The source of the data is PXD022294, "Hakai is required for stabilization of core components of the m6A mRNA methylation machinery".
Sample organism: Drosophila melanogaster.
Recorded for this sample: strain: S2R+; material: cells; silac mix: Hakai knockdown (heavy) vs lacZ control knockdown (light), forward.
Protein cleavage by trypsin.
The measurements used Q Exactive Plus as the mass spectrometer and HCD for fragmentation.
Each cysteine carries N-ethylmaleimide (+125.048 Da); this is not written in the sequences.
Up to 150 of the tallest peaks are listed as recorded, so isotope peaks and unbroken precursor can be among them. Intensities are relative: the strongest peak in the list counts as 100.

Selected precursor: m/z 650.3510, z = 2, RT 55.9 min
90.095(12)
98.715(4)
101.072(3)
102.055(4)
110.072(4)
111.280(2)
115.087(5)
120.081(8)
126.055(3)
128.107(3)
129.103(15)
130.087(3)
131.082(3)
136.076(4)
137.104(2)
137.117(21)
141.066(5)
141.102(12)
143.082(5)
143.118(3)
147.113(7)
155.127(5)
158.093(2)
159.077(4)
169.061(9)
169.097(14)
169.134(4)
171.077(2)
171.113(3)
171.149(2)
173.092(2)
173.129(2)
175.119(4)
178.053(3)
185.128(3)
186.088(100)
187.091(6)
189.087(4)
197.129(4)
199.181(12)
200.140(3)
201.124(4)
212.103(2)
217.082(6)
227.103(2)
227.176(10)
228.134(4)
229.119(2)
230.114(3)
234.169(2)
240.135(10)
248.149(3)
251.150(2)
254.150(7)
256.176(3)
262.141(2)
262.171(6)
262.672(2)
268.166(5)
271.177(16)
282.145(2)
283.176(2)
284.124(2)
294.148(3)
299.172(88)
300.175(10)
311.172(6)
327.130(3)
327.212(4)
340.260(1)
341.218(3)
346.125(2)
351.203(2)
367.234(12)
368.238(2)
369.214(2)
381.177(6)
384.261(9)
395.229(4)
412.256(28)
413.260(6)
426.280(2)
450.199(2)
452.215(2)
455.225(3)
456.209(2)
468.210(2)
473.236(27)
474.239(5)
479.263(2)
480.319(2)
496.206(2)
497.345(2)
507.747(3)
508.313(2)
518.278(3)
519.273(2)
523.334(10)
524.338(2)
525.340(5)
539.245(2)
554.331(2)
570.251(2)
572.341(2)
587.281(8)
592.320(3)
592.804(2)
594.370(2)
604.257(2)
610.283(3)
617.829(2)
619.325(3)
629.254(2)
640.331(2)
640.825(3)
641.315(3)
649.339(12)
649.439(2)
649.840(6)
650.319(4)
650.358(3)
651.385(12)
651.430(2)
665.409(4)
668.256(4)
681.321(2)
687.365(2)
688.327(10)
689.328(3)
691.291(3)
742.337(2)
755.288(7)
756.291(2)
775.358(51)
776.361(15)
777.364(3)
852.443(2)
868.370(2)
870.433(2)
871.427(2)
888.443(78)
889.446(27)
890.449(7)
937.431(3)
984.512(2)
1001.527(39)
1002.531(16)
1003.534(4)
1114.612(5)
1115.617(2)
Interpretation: ANIIISTNPNDK, 99%
Modifications: none; Molecular formula: C55H94N16O20; Monoisotopic mass: 1298.6830 Da; Mass error: +3.4 ppm; Share of listed intensity explained: 64%; Backbone bonds with an ion: 9 of 11; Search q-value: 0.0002; Precursor neutral mass: 1298.687 Da
Labelled peaks:
mz,ion
129.103,y1-H2O
130.087,y1-NH3
147.113,y1
158.093,a2
169.061,b2-NH3
171.077,int. ST-H2O
173.129,int. IS-CO
186.088,b2
187.091,b2 isotope
189.087,int. ST
199.181,int. II-CO
200.140,int. NI-CO
201.124,int. IS
212.103,int. NP
227.176,int. II
228.134,int. NI
262.141,y2
271.177,a3
282.145,b3-NH3
299.172,b3
300.175,b3 isotope
327.130,int. PND
340.260,int. III
341.218,int. NII
384.261,a4
395.229,b4-NH3
412.256,b4
413.260,b4 isotope
455.225,y4-H2O
456.209,y4-NH3
473.236,y4
474.239,y4 isotope
497.345,a5
508.313,b5-NH3
525.340,b5
570.251,y5-NH3
587.281,y5
688.327,y6
689.328,y6 isotope
775.358,y7
776.361,y7 isotope
777.364,y7 2nd isotope
870.433,y8-H2O
888.443,y8
889.446,y8 isotope
890.449,y8 2nd isotope
1001.527,y9
1002.531,y9 isotope
1003.534,y9 2nd isotope
1114.612,y10
1115.617,y10 isotope